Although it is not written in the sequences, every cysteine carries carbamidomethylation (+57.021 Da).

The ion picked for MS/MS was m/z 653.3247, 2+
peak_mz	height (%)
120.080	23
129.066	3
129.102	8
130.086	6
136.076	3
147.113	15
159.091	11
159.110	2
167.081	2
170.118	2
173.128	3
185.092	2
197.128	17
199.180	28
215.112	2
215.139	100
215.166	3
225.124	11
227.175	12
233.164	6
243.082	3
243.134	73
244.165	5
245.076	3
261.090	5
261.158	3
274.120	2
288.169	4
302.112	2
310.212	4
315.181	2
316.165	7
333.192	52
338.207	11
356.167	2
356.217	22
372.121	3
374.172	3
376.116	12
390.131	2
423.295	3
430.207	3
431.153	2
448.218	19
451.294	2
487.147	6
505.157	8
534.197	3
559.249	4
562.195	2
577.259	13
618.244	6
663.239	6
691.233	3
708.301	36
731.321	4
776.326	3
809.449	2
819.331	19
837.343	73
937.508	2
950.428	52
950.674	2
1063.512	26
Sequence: ELLIEMEDWK
Reliability: 99%
Calculated mass: 1304.6322 Da | Mass error: +2.0 ppm | Matched intensity: 83% | Backbone bonds with an ion: 8 of 9 | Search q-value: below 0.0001 | From protein: Fibrinogen beta chain (FGB, P02675) | Residues: 339-348 | Measured neutral mass: 1304.635 Da | Stretches of unproven order: E1-L2
Explained peaks:
- 147.113: y1
- 333.192: y2
- 448.218: y3
- 577.259: y4
- 708.301: y5
- 837.343: y6
- 950.428: y7
- 1063.512: y8
- 243.134: b2
- 356.217: b3
- 129.102: y1-H2O
- 130.086: y1-NH3
- 315.181: y2-H2O
- 316.165: y2-NH3
- 430.207: y3-H2O
- 559.249: y4-H2O
- 819.331: y6-H2O
- 225.124: b2-H2O
- 338.207: b3-H2O
- 451.294: b4-H2O
- 215.139: a2
- 199.180: internal-LL-CO
- 227.175: internal-LL
- 245.076: internal-ED
- 261.090: internal-EM
- 274.120: internal-DW-CO
- 302.112: internal-DW
- 372.121: internal-EME-H2O
- 374.172: internal-IEM
- 376.116: internal-MED
- 390.131: internal-EME
- 431.153: internal-EDW
- 505.157: internal-EMED
- 562.195: internal-MEDW
- 159.091: immonium W

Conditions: The sample originates from Homo sapiens. Experimental condition: material: L-PRF conditioned medium; extract: conditioned medium, 3 kDa ultrafiltration. The digestion used trypsin. MS2 spectra: HCD, acquired on LTQ Orbitrap Elite.